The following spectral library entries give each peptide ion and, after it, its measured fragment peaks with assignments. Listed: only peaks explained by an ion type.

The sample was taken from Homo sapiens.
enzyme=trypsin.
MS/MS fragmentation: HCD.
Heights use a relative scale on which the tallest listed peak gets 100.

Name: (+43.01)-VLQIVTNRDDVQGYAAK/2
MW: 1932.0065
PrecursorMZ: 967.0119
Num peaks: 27
101.07 24 Q immonium
115.09 24 a1+
129.10 62 y1-H2O+
130.09 33 y1-NH3+
136.08 45 Y immonium
143.08 43 b1+
147.11 84 y1+
218.15 78 y2+
242.15 58 int LQ
256.17 45 b2+
289.19 69 y3+
341.22 34 int QIV
384.22 100 b3+
497.31 51 b4+
509.27 54 y5+
736.40 37 y7+
741.39 34 b13++
895.97 38 y16++
958.50 97 precursor-NH3++
1197.62 54 b10+
1296.69 34 b11+
1337.65 29 y12+
1424.76 28 b12+
1436.72 41 y13+
1481.77 31 b13+
1644.85 25 b14+
1715.88 28 b15+
Estimated confidence: confident, 99%